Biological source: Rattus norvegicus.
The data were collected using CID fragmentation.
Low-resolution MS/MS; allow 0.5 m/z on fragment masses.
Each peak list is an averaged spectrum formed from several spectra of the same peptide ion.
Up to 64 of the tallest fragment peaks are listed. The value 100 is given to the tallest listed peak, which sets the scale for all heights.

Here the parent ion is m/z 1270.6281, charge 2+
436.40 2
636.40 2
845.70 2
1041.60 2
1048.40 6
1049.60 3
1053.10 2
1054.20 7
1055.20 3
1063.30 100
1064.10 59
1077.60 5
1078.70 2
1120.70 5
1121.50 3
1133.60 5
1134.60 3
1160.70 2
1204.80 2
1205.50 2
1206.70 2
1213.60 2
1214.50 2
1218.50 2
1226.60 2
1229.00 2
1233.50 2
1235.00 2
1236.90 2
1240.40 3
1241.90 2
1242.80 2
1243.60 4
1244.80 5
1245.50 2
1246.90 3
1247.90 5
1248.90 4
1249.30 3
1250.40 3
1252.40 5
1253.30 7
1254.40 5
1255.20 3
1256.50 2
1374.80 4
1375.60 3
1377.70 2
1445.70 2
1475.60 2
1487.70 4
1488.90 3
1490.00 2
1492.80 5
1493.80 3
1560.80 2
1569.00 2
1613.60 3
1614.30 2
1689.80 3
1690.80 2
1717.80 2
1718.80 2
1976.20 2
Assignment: NWDPFYTEILGRPTTLAETMGK
Assignment confidence: 0.99
Modified residues: none | Formula: C115H174N28O35S | Calculated mass: 2539.2417 Da | Cleavages seen: 7 of 21 | Source protein: UDP-glucuronosyltransferase 2B37 (Ugt2b37, P19488) | Residues whose order the peaks leave open: P4-Y6, T7-E8, L10-R12, P13-K22
Matched peaks: y19++ (1063.30), y10+ (1048.40), b12+ (1492.80), y20++ (1120.70), y13+ (1374.80), y12-H2O+ (1243.60), y14+ (1487.70), b12+ M+1 (1493.80), y10+ M+1 (1049.60), y16+ (1717.80), y21++ (1213.60), y16+ M+1 (1718.80)